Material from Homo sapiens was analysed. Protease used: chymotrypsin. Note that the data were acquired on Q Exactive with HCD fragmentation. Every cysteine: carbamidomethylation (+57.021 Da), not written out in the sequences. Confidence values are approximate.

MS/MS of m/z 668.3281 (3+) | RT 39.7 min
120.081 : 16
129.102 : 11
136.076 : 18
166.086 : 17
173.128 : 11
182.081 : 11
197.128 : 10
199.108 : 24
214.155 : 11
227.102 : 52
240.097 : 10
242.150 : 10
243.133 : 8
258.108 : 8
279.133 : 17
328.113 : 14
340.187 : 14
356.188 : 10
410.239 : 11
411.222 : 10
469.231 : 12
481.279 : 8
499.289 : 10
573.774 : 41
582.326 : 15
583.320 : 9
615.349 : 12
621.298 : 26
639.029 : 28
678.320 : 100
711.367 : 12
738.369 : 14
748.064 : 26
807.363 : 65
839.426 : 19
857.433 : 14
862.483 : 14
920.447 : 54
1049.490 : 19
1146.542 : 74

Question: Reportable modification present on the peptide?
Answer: No, none to report.

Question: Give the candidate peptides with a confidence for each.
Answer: QLSVATEQPELEGPREGY
Reliability: near certain, 99%

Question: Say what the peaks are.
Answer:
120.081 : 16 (?)
129.102 : 11 (?)
136.076 : 18 (immonium Y)
166.086 : 17 (?)
173.128 : 11 (?)
182.081 : 11 (y1)
197.128 : 10 (?)
199.108 : 24 (internal PE-CO)
214.155 : 11 (a2)
227.102 : 52 (internal PE)
240.097 : 10 (internal EQ-H2O)
242.150 : 10 (b2)
243.133 : 8 (internal EL)
258.108 : 8 (internal EQ)
279.133 : 17 (?)
328.113 : 14 (?)
340.187 : 14 (internal PEL)
356.188 : 10 (?)
410.239 : 11 (b4-H2O)
411.222 : 10 (b4-NH3)
469.231 : 12 (internal PELE)
481.279 : 8 (b5-H2O)
499.289 : 10 (b5)
573.774 : 41 (y10 2+)
582.326 : 15 (b6-H2O)
583.320 : 9 (?)
615.349 : 12 (?)
621.298 : 26 (y5)
639.029 : 28 (?)
678.320 : 100 (y6)
711.367 : 12 (b7-H2O)
738.369 : 14 (?)
748.064 : 26 (?)
807.363 : 65 (y7)
839.426 : 19 (b8-H2O)
857.433 : 14 (b8)
862.483 : 14 (?)
920.447 : 54 (y8)
1049.490 : 19 (y9)
1146.542 : 74 (y10)

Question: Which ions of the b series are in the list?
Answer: b2, b5 and b8.

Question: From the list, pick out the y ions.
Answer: y1, y5, y6, y7, y8, y9 and y10.